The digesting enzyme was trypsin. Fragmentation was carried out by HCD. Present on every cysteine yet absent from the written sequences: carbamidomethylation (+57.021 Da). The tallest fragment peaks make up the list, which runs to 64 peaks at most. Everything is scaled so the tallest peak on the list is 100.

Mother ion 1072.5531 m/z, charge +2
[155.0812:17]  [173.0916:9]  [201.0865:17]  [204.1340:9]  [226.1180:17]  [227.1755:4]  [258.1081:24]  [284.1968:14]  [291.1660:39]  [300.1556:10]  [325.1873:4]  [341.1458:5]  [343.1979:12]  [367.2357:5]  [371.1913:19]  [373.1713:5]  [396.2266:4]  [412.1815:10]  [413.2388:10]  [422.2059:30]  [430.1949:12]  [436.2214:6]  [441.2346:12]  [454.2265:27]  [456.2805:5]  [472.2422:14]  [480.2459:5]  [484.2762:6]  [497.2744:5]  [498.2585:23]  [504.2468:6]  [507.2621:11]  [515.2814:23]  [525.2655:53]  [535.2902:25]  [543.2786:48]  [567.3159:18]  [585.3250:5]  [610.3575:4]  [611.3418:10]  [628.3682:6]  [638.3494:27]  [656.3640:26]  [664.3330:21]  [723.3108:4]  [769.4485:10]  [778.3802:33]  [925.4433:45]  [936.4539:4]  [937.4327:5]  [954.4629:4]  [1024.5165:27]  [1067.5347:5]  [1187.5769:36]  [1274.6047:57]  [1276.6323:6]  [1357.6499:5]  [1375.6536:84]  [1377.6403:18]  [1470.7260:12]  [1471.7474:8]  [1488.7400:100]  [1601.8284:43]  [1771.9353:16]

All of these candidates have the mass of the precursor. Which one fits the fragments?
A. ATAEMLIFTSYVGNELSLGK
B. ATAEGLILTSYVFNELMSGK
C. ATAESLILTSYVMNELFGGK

B, ATAEGLILTSYVFNELMSGK.

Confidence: 99%
Marked peaks:
mz,ion
155.0812,b2-H2O+
173.0916,b2+
201.0865,internal AE
204.1340,y2+
226.1180,b3-H2O+
227.1755,internal LI
258.1081,internal AEG
284.1968,internal GLI
291.1660,y3+
300.1556,internal EGL
371.1913,internal AEGL
373.1713,b4+
412.1815,b5-H2O+
413.2388,internal EGLI
422.2059,y4+
430.1949,b5+
504.2468,internal FNEL
515.2814,a6+
525.2655,b6-H2O+
535.2902,y5+
543.2786,b6+
628.3682,a7+
638.3494,b7-H2O+
656.3640,b7+
664.3330,y6+
769.4485,b8+
778.3802,y7+
925.4433,y8+
1024.5165,y9+
1187.5769,y10+
1274.6047,y11+
1357.6499,y12-H2O+
1375.6536,y12+
1470.7260,y13-H2O+
1488.7400,y13+
1601.8284,y14+
1771.9353,y16+